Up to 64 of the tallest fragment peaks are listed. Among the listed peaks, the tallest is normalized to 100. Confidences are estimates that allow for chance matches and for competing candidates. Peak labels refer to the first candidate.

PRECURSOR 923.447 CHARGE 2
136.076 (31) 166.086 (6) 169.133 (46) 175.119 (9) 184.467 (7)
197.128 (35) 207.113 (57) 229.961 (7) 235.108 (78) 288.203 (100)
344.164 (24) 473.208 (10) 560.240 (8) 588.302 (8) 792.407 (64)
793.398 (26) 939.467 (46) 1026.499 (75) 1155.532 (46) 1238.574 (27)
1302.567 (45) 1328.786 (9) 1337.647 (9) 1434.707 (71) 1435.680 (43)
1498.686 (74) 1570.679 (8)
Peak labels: 288.203 is y2, 235.108 is b2, 1026.499 is y9, 1498.686 is y13, 1434.707 is y13-CH4SO, 792.407 is y7, 207.113 is a2, 939.467 is y8, 1155.532 is y10, 169.133 is internal PV-CO, 1302.567 is y11, 197.128 is internal PV, 136.076 is immonium Y, 1238.574 is y11-CH4SO, 344.164 is internal PVM[+15.9949], 473.208 is internal PVM[+15.9949]E, 175.119 is y1, 1337.647 is y12-CH4SO, 560.240 is internal PVM[+15.9949]ES, 588.302 is y5
Suggested sequence: AYLPVM[+15.9949]ESFGFNADLR (0.99)
PTMs: oxidation on M6; Molecular formula: C84H124N20O25S; Explained intensity: 89%; Backbone bonds with an ion: 10 of 15; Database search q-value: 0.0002; From protein: Elongation factor 2 (BJF96_g2398, A0A2J8CTE7); Residues: 771-786; Measured neutral mass: 1844.879 Da

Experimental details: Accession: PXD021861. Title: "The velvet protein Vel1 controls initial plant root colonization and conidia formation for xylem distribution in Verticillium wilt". The specimen is from Verticillium dahliae JR2. Recorded for this sample: strain: JR2; material: mycelium; medium: potato dextrose medium; time: 72 h growth; extract: GFP-Trap affinity pull-down. Proteins were digested with trypsin. Acquisition instrument: Q Exactive HF. The peak lists were processed by MaxQuant, which moves fragments of known charge to their 1+ m/z.